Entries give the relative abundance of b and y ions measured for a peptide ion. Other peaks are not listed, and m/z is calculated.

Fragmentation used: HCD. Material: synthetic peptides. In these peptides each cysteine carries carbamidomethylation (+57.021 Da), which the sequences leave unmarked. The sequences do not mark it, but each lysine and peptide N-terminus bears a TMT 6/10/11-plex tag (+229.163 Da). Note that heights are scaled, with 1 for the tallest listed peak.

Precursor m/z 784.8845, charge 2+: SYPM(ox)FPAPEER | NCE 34
1394.650=0.05 (b10)
1265.607=0.05 (b9)
1089.503=0.15 (y9)
1039.512=0.10 (b7)
871.422=0.15 (b5)
845.415=0.10 (y7)
724.354=0.05 (b4)
698.347=0.30 (y6)
601.294=0.05 (y5)
577.318=0.05 (b3)
530.257=0.10 (y4)
480.266=1.00 (b2)
317.202=0.55 (b1)
304.162=0.65 (y2)
175.119=0.50 (y1)

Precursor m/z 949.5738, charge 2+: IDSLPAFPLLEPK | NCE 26
1555.893=0.06 (y12)
1440.866=0.17 (y11)
1425.819=0.51 (b11)
1353.834=0.04 (y10)
1296.776=0.14 (b10)
1240.750=0.75 (y9)
1183.692=0.05 (b9)
1143.698=0.04 (y8)
1072.660=0.08 (y7)
973.556=0.58 (b7)
925.592=0.52 (y6)
826.487=0.11 (b6)
755.450=0.03 (b5)
715.455=0.07 (y4)
658.397=0.86 (b4)
620.879=0.03 (y9^2+)
602.371=0.18 (y3)
545.313=0.10 (b3)
473.328=1.00 (y2)
458.281=0.30 (b2)
376.276=0.01 (y1)
343.254=0.09 (b1)

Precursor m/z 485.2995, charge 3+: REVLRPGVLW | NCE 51
1037.642=0.09 (b7)
727.466=1.00 (b4)
614.382=0.49 (b3)
519.325=0.28 (b7^2+)
515.314=0.30 (b2)
490.814=0.28 (b6^2+)
470.292=0.72 (y8^2+)
442.287=0.21 (b5^2+)
386.271=0.56 (b1)
364.237=0.60 (b4^2+)
318.181=0.07 (y2)
307.695=0.56 (b3^2+)
258.161=0.91 (b2^2+)
205.097=0.98 (y1)
193.639=0.77 (b1^2+)

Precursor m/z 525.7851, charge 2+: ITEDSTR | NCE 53
708.316=0.04 (y6)
688.371=0.29 (b4)
607.268=0.04 (y5)
573.345=0.14 (b3)
478.226=0.08 (y4)
444.302=0.20 (b2)
363.199=0.58 (y3)
343.254=0.27 (b1)
276.167=0.08 (y2)
175.119=1.00 (y1)

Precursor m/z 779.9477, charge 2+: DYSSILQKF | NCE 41
1214.698=0.10 (y8)
1051.635=0.12 (y7)
1036.551=0.35 (b7)
964.603=0.12 (y6)
908.493=0.53 (b6)
877.571=0.11 (y5)
795.409=0.73 (b5)
764.487=0.39 (y4)
697.408=0.07 (b8^2+)
682.325=1.00 (b4)
651.403=0.35 (y3)
595.292=0.35 (b3)
523.344=0.37 (y2)
508.260=0.28 (b2)
345.197=0.76 (b1)

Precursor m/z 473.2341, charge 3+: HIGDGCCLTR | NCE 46
938.382=0.03 (y8)
881.360=0.01 (y7)
766.333=0.08 (y6)
709.383=0.02 (b5)
709.312=0.01 (y5)
652.362=0.07 (b4)
549.281=0.16 (y4)
537.335=0.03 (b3)
480.313=0.07 (b2)
389.251=0.13 (y3)
367.229=1.00 (b1)
355.195=0.02 (b5^2+)
326.684=0.07 (b4^2+)
276.167=0.17 (y2)
269.171=0.04 (b3^2+)
240.660=0.01 (b2^2+)
184.118=0.12 (b1^2+)
175.119=0.30 (y1)

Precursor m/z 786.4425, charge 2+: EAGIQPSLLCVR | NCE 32
1397.766=0.13 (b11)
1298.698=0.10 (b10)
1213.672=0.59 (y11)
1142.635=0.40 (y10)
1138.667=0.18 (b9)
1085.614=0.12 (y9)
1025.583=0.19 (b8)
972.530=0.42 (y8)
912.499=0.15 (b7)
844.471=0.76 (y7)
747.418=0.05 (y6)
728.414=1.00 (b5)
660.386=0.06 (y5)
600.355=0.50 (b4)
547.302=0.09 (y4)
487.271=0.37 (b3)
434.218=0.07 (y3)
430.250=0.33 (b2)
359.213=0.61 (b1)
274.187=0.07 (y2)
175.119=0.35 (y1)

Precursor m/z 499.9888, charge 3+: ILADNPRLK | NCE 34
756.445=0.07 (b5)
642.402=0.40 (b4)
578.356=0.14 (y8^2+)
561.845=0.02 (b8^2+)
527.375=0.04 (b3)
521.814=0.04 (y7^2+)
505.303=0.08 (b7^2+)
489.360=0.16 (y2)
486.295=0.03 (y6^2+)
456.338=0.05 (b2)
428.782=1.00 (y5^2+)
376.276=0.18 (y1)
371.760=0.10 (y4^2+)
343.254=0.09 (b1)

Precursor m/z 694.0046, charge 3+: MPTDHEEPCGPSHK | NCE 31
1383.587=0.04 (b10)
1140.567=0.07 (y8)
1069.482=0.64 (b7)
1011.524=0.71 (y7)
940.440=0.18 (b6)
914.472=0.11 (y6)
860.402=0.26 (y13^2+)
811.397=0.13 (b5)
784.340=0.04 (b12^2+)
754.441=0.31 (y5)
703.838=0.21 (y10^2+)
697.419=0.26 (y4)
692.297=0.10 (b10^2+)
674.338=0.37 (b4)
663.786=0.10 (b9^2+)
635.308=0.06 (y9^2+)
600.367=0.07 (y3)
583.771=0.08 (b8^2+)
570.787=0.06 (y8^2+)
535.245=0.58 (b7^2+)
513.335=0.14 (y2)
506.266=1.00 (y7^2+)
470.723=0.41 (b6^2+)
457.739=0.07 (y6^2+)
406.202=0.13 (b5^2+)
377.724=0.12 (y5^2+)
376.276=0.14 (y1)
361.211=0.15 (b1)
349.213=0.08 (y4^2+)